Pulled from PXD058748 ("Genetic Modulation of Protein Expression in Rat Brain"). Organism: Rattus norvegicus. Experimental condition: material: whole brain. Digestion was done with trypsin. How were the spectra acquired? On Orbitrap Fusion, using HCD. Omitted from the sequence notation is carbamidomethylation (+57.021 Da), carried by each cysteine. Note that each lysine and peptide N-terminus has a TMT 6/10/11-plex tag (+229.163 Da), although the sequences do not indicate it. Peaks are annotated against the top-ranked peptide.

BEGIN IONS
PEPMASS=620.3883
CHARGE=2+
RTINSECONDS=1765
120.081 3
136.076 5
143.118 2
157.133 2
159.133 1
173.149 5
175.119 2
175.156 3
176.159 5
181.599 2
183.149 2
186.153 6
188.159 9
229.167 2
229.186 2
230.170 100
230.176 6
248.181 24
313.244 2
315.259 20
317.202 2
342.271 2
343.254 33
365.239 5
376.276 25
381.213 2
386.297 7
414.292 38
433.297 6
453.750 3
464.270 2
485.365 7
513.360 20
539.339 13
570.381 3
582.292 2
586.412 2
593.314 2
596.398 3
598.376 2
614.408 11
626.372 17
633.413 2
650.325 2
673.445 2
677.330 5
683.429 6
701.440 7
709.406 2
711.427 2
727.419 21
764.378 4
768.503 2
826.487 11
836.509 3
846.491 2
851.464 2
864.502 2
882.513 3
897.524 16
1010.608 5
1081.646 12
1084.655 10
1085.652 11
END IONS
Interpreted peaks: 376.276 -> y1 | 539.339 -> y2 | 626.372 -> y3 | 727.419 -> y4 | 826.487 -> y5 | 897.524 -> y6 | 343.254 -> b1 | 414.292 -> b2 | 513.360 -> b3 | 614.408 -> b4 | 701.440 -> b5 | 864.502 -> b6 | 709.406 -> y4-H2O | 596.398 -> b4-H2O | 683.429 -> b5-H2O | 846.491 -> b6-H2O | 315.259 -> a1 | 386.297 -> a2 | 485.365 -> a3 | 586.412 -> a4 | 673.445 -> a5 | 836.509 -> a6 | 136.076 -> Y immonium | 230.170 -> whole tag
Potential peptides:
* LAVTSYK (confidence 99%)
Elemental formula: C52[13C]8H100N10[15N]2O15; Calculated monoisotopic mass: 1238.7640 Da; Mass error: -1.6 ppm; Intensity explained: 69%; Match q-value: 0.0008; Source protein: Kinesin family member 13B (Kif13b, A0ABK0LK29); Species: Rattus norvegicus